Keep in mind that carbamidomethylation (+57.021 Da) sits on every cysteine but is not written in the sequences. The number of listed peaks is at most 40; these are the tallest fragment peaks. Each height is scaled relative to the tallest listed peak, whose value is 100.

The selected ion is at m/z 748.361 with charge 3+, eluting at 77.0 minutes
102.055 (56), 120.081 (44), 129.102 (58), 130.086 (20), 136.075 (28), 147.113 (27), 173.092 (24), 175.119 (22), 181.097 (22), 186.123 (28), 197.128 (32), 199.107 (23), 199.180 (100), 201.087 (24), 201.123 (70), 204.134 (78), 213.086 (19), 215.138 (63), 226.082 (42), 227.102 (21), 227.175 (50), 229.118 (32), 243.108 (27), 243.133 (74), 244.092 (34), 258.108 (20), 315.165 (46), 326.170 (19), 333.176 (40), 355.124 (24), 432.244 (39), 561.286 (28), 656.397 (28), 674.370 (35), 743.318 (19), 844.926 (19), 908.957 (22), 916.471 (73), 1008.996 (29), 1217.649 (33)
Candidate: IEANEGEIEENVNQLEVEGK, probability 90%
PTMs: none | Formula: C93H151N25O39 | Monoisotopic mass: 2242.0601 Da | Explained intensity: 46% | Cleavages seen: 9 of 19 | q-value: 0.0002 | Protein: Bm7109 (Bm1_50050, A0A0K0JQZ0) | Protein positions: 120-139 | Measured neutral mass: 2242.061 Da
Fragment assignments:
147.113: y1+
204.134: y2+
333.176: y3+
432.244: y4+
561.286: y5+
674.370: y6+
916.471: y8+
243.133: b2+
743.318: b7+
129.102: y1-H2O+
130.086: y1-NH3+
186.123: y2-H2O+
315.165: y3-H2O+
215.138: a2+
102.055: imm(E)

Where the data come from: The analysed material came from Brugia malayi. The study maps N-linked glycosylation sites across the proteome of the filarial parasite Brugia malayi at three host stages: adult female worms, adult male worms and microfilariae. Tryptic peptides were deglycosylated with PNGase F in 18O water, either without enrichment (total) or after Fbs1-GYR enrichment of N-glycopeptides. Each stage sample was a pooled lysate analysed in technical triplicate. Sample conditions: material: microfilariae; time: microfilariae; treatment: PNGase F deglycosylation in 18O water; extract: total tryptic peptides (no enrichment). Proteolysis: trypsin. How were the spectra acquired? On Q Exactive, using HCD.